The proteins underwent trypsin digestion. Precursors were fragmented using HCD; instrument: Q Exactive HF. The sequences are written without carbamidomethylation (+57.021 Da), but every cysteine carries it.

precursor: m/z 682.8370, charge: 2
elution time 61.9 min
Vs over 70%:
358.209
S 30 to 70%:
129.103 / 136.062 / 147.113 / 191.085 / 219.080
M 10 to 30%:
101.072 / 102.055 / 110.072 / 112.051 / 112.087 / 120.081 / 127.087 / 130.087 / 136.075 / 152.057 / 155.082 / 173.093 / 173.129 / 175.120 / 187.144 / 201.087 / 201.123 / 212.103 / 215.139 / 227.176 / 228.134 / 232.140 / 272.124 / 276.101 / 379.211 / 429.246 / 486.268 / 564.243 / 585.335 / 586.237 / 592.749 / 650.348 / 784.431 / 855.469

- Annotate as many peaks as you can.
  147.11 = y1 +K | 358.21 = y4 +PGG | 429.25 = y5 +A | 486.27 = y6 +G | 585.34 = y7 +V | 784.43 = y10 +GAA | 855.47 = y11 +A | 219.08 = b2 +M[Oxidation]A | 276.10 = b3 +G | 129.10 = y1-H2O | 130.09 = y1-NH3 | 155.08 = b2-CH4SO | 212.10 = b3-CH4SO | 191.09 = a2 | 228.13 = internal AVG | 120.08 = imm F

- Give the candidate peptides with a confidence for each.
  1. M[Oxidation]AGSFAGAAVGAPGGK, 0.99

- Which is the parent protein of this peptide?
  Troponin T (tnt-2, Q7Z072, Caenorhabditis elegans), residues 170 to 185.

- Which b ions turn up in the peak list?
  b2 and b3.

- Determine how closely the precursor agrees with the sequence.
  The error is +2.9 ppm, given a calculated m/z of 682.8350.

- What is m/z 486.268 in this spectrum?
  m/z 486.268 is y6: the last 6 residues (GAPGGK), charge 1+.